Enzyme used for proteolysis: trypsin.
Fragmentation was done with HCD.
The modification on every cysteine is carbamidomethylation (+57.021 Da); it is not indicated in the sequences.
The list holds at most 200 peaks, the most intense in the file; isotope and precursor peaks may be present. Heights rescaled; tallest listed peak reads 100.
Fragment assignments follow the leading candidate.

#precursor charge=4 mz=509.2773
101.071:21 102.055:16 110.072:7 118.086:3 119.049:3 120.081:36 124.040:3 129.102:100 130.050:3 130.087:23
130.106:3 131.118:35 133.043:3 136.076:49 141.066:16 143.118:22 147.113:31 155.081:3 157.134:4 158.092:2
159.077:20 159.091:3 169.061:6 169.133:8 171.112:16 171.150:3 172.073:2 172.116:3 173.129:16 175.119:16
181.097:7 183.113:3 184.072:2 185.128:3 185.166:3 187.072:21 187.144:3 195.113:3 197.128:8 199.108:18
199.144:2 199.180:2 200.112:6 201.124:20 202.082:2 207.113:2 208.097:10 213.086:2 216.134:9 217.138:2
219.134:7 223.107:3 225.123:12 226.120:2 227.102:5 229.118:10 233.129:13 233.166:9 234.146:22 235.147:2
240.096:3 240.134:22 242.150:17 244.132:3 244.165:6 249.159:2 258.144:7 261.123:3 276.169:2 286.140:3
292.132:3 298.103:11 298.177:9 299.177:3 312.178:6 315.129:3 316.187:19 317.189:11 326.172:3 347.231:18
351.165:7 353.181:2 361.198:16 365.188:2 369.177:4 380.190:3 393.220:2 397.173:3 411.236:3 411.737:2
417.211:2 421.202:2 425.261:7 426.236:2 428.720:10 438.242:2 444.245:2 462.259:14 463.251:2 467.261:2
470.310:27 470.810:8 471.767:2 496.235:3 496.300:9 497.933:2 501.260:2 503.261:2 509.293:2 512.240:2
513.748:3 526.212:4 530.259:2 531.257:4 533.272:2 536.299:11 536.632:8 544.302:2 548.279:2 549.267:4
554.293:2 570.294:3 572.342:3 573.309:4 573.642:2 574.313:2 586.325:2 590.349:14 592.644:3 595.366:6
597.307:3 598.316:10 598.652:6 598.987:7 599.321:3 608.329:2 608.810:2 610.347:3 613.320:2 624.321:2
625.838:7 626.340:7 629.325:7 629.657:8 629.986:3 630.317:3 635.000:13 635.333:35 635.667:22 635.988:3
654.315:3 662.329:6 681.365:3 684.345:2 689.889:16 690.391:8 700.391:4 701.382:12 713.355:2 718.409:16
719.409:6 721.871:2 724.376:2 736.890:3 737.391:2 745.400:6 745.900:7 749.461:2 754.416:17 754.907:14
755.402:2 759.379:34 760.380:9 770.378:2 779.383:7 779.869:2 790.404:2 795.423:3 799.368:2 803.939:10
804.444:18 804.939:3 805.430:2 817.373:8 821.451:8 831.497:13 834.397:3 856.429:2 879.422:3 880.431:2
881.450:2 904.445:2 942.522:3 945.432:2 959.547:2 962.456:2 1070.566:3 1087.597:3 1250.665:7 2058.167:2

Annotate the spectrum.
129.102 = y1-H2O, 136.076 = immonium Y, 147.113 = y1, 130.087 = y1-NH3, 234.146 = y2, 101.071 = immonium Q, 347.231 = y3, 804.444 = y13(2+)+i, 754.416 = y12(2+), 242.150 = b2, 718.409 = y6, 102.055 = immonium E, 689.889 = y11(2+), 590.349 = y5, 462.259 = y4, 831.497 = y7, 225.123 = b2-NH3, 701.382 = y6-NH3, 536.299 = y13(3+), 598.316 = y15(3+), 803.939 = y13(2+), 216.134 = y2-H2O, 690.391 = y11(2+)+i, 536.632 = y13(3+)+i, 1250.665 = y10, 745.900 = y12-NH3(2+), 626.340 = y10(2+)+i, 598.987 = y15(3+)+2i, 625.838 = y10(2+), 745.400 = y12-H2O(2+), 719.409 = y6+i, 598.652 = y15(3+)+i, 549.267 = internal-EKYQ, 700.391 = y6-H2O, 315.129 = internal-QGE, 572.342 = y5-H2O, 599.321 = y15(3+)+3i, 681.365 = y11-NH3(2+), 1070.566 = y9-NH3, 795.423 = y13-NH3(2+), 1087.597 = y9, 804.939 = y13(2+)+2i, 130.106 = y1-H2O+i, 286.140 = internal-GEV, 942.522 = y8-NH3, 471.767 = y8-NH3(2+), 544.302 = y9(2+), 235.147 = y2+i, 959.547 = y8, 444.245 = y4-H2O, 533.272 = internal-YQQL, 217.138 = y2-H2O+i

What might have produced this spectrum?
LQGEVEKYQQLQKDLSK
Match confidence: firm, 99%